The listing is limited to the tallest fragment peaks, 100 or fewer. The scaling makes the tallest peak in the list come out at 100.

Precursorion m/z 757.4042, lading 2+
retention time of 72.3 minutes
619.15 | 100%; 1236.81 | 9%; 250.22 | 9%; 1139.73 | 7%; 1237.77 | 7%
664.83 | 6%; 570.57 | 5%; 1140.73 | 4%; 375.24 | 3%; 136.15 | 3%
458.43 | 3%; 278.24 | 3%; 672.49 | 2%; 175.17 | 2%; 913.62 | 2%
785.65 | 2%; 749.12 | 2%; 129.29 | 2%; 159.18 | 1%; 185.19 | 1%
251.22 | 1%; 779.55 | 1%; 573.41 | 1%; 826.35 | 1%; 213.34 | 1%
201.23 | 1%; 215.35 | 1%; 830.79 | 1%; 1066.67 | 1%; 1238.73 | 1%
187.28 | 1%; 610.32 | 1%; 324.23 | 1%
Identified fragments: 175.17: y1+ +R; 458.43: y4+ +IVA; 1139.73: y10+; 570.57: y10++; 1236.81: y11+ +P; 619.15: y11++; 278.24: b2+ +NY; 375.24: b3+ +P; 250.22: a2+; 136.15: imm(Y); 1140.73: y10+ iso1; 1237.77: y11+ iso1
Putative peptide: NYPPEQLVDIVAR
Probability correct: 0.99
Other possibilities: -
Mods: none; Elemental formula: C68H108N18O21; Error: +0.1 ppm; Matched intensity: 83%; Bonds covered: 4 of 12; Observed mass: 1512.794 Da; Order not shown by the fragments: N1-Y2, P4-D9, I10-A12

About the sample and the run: Material from Arabidopsis thaliana was analysed. Recorded for this sample: material: seedlings; time: 10 days old. Protein digestion was performed with trypsin. Acquisition was done on Orbitrap Fusion. The fragment scans are low resolution (about ±0.5 m/z).